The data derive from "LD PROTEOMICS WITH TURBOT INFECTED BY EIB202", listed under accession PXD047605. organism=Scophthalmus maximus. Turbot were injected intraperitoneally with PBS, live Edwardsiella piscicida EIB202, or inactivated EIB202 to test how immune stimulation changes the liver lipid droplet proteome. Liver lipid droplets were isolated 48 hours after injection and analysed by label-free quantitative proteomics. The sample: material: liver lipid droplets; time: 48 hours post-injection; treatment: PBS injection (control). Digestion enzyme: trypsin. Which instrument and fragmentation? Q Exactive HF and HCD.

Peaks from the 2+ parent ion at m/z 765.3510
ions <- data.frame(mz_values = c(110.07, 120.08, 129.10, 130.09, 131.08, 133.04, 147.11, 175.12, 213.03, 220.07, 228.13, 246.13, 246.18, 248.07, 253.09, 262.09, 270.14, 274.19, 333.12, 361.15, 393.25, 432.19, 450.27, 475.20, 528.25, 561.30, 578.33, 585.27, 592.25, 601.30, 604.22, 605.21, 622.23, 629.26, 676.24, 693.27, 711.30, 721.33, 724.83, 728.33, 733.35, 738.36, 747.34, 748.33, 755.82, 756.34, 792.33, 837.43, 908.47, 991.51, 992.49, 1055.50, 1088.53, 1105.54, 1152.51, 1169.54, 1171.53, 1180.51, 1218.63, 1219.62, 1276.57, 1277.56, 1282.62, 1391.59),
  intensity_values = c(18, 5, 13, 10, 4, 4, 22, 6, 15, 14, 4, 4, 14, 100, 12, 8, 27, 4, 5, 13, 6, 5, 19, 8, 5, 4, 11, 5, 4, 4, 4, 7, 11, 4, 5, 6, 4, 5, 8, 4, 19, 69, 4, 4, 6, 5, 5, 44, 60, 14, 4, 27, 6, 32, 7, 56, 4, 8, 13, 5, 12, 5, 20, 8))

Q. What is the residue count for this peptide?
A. Length: 13 residues.

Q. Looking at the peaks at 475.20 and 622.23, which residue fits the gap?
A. The spacing of 147.03 matches methionine (M) with oxidation, whose residue mass is 147.04.

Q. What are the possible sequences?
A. SC[Carbamidomethyl]INM[Oxidation]AVC[Carbamidomethyl]QGFVK (99%)

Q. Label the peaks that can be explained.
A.
b2 248.07
y6 738.36
y8 908.47
y10 1169.54
y7 837.43
y10-CH4SO 1105.54
y9 1055.50
y1 147.11
y11 1282.62
y4 450.27
precursor-CH4SO²⁺ 733.35
y9-CH4SO 991.51
a2 220.07
y2 246.18
y11-CH4SO 1218.63
y1-H2O 129.10
b3 361.15
b5 622.23
y5 578.33
y1-NH3 130.09
int NM[Oxidation] 262.09
b4 475.20
y10-NH3 1152.51
b5-NH3 605.21
y3 393.25
b6 693.27
y9²⁺ 528.25
F immonium 120.08
precursor-H2O²⁺ 756.34
b7 792.33
int NM[Oxidation]AV 432.19
y6-NH3 721.33
b6-NH3 676.24
int IN 228.13
C(cam) immonium 133.04
b5-H2O 604.22
y5-NH3 561.30

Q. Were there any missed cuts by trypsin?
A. There are none.